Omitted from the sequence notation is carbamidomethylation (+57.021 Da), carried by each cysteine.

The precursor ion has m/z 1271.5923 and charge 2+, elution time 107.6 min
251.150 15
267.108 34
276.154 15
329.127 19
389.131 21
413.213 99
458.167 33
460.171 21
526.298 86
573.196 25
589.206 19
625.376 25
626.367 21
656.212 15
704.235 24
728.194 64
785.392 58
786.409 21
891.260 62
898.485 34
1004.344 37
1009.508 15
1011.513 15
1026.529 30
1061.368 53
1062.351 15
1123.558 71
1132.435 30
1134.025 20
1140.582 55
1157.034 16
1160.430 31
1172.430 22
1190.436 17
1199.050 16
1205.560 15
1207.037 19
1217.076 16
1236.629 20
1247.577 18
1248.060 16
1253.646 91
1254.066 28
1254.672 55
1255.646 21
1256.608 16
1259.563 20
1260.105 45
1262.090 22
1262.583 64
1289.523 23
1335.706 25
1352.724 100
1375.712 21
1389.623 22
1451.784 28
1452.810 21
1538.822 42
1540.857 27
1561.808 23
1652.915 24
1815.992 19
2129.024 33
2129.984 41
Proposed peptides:
- MPCAEDYLSVVLNQLCVLHEK, carrying an aluminium ion in place of three protons (+23.958 Da) at an undetermined site	90%
From protein: Albumin (ALB, P02768)
Position in protein: 470-490
Protein's organism: Homo sapiens
Measured neutral mass: 2541.170 Da
Fragment ions:
m/z 251.150: LH internal
m/z 267.108: HE internal
m/z 276.154: y2
m/z 329.127: PCA internal
m/z 389.131: b3
m/z 413.213: y3
m/z 458.167: PCAE internal
m/z 460.171: b4
m/z 526.298: y4
m/z 589.206: b5
m/z 625.376: y5
m/z 728.194: b6
m/z 785.392: y6
m/z 891.260: b7
m/z 898.485: y7
m/z 1004.344: b8
m/z 1009.508: y8-NH3
m/z 1026.529: y8
m/z 1123.558: y9-NH3
m/z 1134.025: b19^2+
m/z 1140.582: y9
m/z 1172.430: b10-H2O
m/z 1190.436: b10
m/z 1236.629: y10-NH3
m/z 1253.646: y10
m/z 1262.583: parent-H2O^2+
m/z 1289.523: b11
m/z 1335.706: y11-NH3
m/z 1352.724: y11
m/z 1451.784: y12
m/z 1538.822: y13
m/z 2129.984: b18

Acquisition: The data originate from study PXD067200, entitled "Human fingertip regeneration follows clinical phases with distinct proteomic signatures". The biological source of the sample is Homo sapiens. Sample details: material: wound fluid; clinical group: fingertip amputation wound; treatment: silicone finger cap. The digestion used trypsin. The mass spectrometer used for acquisition was Q Exactive HF.